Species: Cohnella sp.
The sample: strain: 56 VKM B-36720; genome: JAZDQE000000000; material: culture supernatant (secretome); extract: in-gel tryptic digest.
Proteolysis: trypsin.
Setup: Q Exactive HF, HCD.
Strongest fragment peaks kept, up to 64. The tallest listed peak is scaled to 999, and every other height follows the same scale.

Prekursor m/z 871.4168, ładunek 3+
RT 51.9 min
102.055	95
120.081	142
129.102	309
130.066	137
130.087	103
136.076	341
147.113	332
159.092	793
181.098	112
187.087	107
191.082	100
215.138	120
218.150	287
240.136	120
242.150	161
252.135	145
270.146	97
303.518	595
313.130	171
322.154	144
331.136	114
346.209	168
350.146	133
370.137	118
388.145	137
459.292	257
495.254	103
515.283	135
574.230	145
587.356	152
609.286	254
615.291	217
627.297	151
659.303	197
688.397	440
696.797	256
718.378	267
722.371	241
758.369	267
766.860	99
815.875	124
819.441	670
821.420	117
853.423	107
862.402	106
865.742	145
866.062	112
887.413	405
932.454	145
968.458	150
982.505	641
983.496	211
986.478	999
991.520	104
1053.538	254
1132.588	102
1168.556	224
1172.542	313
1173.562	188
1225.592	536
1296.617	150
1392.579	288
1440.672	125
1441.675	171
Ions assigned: immonium E = 102.055, y1-H2O = 129.102, y1-NH3 = 130.087, immonium Y = 136.076, y1 = 147.113, immonium W = 159.092, y2 = 218.150, b2-H2O = 240.136, internal QL = 242.150, y3 = 346.209, y4 = 459.292, y5 = 587.356, b11 2+ = 615.291, b6 = 659.303, y6 = 688.397, b7 = 758.369, b16 2+ = 815.875, y7 = 819.441, precursor-NH3 3+ = 865.742, b8 = 887.413, b9-H2O = 968.458, y8 = 982.505, b9 = 986.478, y9 = 1053.538, y10 = 1168.556, b10 = 1172.542, y11 = 1225.592, y12 = 1296.617, y14 = 1440.672, y14 isotope = 1441.675
Top candidate: KETGNEVEVWGSAGDAYMTQLQAK, high, 99%
Modified residues: none; Molecular formula: C112H174N30O40S; Precursor mass error: +2.3 ppm; Matched intensity: 62%; Measured neutral mass: 2611.229 Da; Residues the ladder does not order: K1-E6